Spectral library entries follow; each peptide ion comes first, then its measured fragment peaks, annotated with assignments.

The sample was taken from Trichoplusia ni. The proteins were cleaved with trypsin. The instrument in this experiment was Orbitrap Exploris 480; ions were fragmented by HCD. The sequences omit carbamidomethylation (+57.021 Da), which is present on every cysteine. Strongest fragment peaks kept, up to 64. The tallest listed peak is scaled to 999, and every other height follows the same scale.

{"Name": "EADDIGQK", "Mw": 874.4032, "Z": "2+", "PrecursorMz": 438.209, "peaks": [[129.103, 328, "y1-H2O"], [130.086, 287, "y1-NH3"], [130.612, 114], [147.113, 560, "y1"], [155.082, 661], [171.149, 602], [173.092, 342, "a2"], [181.287, 150], [183.077, 539, "b2-H2O"], [186.087, 291, "int(GQ)"], [199.144, 137], [229.119, 158, "int(DI)"], [231.061, 197, "int(DD)"], [258.145, 239, "y2-NH3"], [275.170, 126, "y2"], [298.104, 330, "b3-H2O"], [315.166, 303, "y3-NH3"], [332.193, 999, "y3"], [367.124, 126], [385.135, 137], [413.132, 175, "b4-H2O"], [423.885, 173], [426.250, 142], [445.278, 447, "y4"], [449.391, 123], [480.211, 150], [560.306, 297, "y5"], [594.651, 134], [620.045, 118], [635.332, 236], [675.333, 454, "y6"], [676.318, 516], [746.368, 284, "y7"], [775.384, 281], [787.572, 134], [790.008, 131]]}
Posterior probability: 99%

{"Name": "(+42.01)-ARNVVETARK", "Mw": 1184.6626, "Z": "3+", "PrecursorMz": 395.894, "peaks": [[120.081, 50], [129.102, 46, "y1-H2O"], [130.086, 47, "y1-NH3"], [147.113, 61, "y1"], [157.134, 88], [167.093, 18], [173.092, 22, "int(TA)"], [177.103, 85], [185.128, 23], [201.123, 68, "int(VE-CO)"], [211.119, 24], [219.626, 152], [228.140, 259], [229.117, 26, "int(VE)"], [229.146, 18, "y4-H2O++"], [242.137, 31, "b4++"], [246.156, 28], [270.156, 49, "b2"], [283.795, 17], [286.187, 42, "y2-NH3"], [293.668, 88, "y5-H2O++"], [320.588, 18], [325.198, 43], [347.205, 120], [352.209, 20, "y6++"], [356.204, 58, "a3"], [357.224, 20, "y3-NH3"], [367.174, 18, "b3-NH3"], [370.219, 23, "int(RNV)"], [374.200, 26], [374.250, 103, "y3"], [384.199, 632, "b3"], [389.894, 23, "precursor-H2O+++"], [424.395, 18], [432.338, 20], [455.272, 357, "a4"], [455.308, 48], [456.746, 19], [458.237, 108, "int(ETAR)"], [458.271, 25, "y4-NH3"], [459.974, 20], [475.299, 385, "y4"], [476.247, 255], [483.267, 999, "b4"], [485.283, 24], [534.255, 36], [554.337, 96, "a5"], [569.303, 33], [582.332, 169, "b5"], [586.330, 262, "y5-H2O"], [604.341, 714, "y5"], [683.385, 26, "a6"], [703.412, 87, "y6"], [711.378, 50, "b6"], [1019.909, 22]]}
Posterior probability: 99%